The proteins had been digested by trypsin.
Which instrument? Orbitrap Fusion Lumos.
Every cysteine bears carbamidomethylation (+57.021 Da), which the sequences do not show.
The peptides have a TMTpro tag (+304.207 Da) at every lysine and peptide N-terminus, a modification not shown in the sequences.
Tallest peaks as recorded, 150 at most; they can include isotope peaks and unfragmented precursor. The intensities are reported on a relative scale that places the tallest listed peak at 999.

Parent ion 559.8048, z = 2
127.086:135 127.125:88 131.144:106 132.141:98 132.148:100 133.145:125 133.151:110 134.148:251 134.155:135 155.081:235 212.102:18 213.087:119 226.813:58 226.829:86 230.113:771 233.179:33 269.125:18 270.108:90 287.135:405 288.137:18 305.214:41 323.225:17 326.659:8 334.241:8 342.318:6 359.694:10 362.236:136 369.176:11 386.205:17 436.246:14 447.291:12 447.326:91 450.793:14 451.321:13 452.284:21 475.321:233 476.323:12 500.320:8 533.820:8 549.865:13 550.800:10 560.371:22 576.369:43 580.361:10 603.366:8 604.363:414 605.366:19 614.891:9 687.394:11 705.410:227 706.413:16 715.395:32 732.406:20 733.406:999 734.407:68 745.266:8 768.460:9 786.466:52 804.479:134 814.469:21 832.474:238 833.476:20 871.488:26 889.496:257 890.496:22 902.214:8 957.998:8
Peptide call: GIEEVGPN
Confidence in the match: 0.99
Formula: C42[13C]7H80N10[15N]2O17
Monoisotopic mass: 1117.5940 Da
Cleavages seen: 6 of 7
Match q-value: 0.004
Measured neutral mass: 1117.595 Da
Order taken from the database: P7-N8
Fragment ions:
733.406,b(4)
230.113,y(2)
604.363,b(3)
287.135,y(3)
889.496,b(6)
134.148,reporter
832.474,b(5)
155.081,GP internal
475.321,b(2)
705.410,a(4)
362.236,b(1)
134.155,reporter
127.086,GP-CO internal
804.479,a(5)
133.145,reporter
213.087,y(2)-NH3
133.151,reporter
131.144,reporter
132.148,reporter
132.141,reporter
447.326,a(2)
270.108,y(3)-NH3
127.125,reporter
734.407,b(4) M+1
576.369,a(3)
305.214,cleaved tag
715.395,b(4)-H2O
871.488,b(6)-H2O
890.496,b(6) M+1
814.469,b(5)-H2O
833.476,b(5) M+1
605.366,b(3) M+1
288.137,y(3) M+1
269.125,y(3)-H2O
212.102,y(2)-H2O
386.205,y(4)
706.413,a(4) M+1
476.323,b(2) M+1
369.176,y(4)-NH3
550.800,precursor-H2O++
334.241,a(1)